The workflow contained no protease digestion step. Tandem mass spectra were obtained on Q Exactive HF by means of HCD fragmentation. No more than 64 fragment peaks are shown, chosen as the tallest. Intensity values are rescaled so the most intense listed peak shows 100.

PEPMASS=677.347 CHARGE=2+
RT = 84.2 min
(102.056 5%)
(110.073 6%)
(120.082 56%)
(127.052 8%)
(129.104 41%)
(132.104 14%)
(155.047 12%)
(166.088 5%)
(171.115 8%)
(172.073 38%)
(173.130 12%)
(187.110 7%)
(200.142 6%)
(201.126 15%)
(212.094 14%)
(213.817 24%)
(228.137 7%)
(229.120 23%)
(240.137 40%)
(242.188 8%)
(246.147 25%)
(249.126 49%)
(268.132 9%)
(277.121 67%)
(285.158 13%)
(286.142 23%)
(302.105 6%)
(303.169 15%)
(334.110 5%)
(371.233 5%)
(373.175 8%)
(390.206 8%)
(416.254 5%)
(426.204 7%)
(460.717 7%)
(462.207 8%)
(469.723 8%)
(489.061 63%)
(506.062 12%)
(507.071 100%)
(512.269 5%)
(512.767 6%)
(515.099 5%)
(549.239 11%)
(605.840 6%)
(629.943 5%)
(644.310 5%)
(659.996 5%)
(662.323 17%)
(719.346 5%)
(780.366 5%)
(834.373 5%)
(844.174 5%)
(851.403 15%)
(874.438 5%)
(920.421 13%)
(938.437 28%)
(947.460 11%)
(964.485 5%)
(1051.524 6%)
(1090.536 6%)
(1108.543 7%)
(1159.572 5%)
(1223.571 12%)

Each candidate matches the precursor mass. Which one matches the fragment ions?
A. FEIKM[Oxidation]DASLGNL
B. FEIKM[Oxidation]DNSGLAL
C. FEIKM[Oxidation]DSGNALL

The answer is A, FEIKM[Oxidation]DASLGNL.

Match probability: 0.99
Marked peaks: 132.104: y1, 246.147: y2, 303.169: y3, 416.254: y4, 964.485: y9, 277.121: b2, 390.206: b3, 780.366: b6, 851.403: b7, 426.204: b7 2+, 938.437: b8, 469.723: b8 2+, 1051.524: b9, 1108.543: b10, 228.137: y2-H2O, 229.120: y2-NH3, 285.158: y3-H2O, 286.142: y3-NH3, 947.460: y9-NH3, 834.373: b7-NH3, 874.438: b8-CH4SO, 920.421: b8-H2O, 460.717: b8-H2O 2+, 1090.536: b10-H2O, 249.126: a2, 171.115: int LG, 172.073: int GN, 173.130: int SL-CO, 201.126: int SL, 242.188: int IK, 334.110: int M[Oxidation]DA, 371.233: int EIK, 462.207: int KM[Oxidation]DA, 102.056: imm E, 120.082: imm F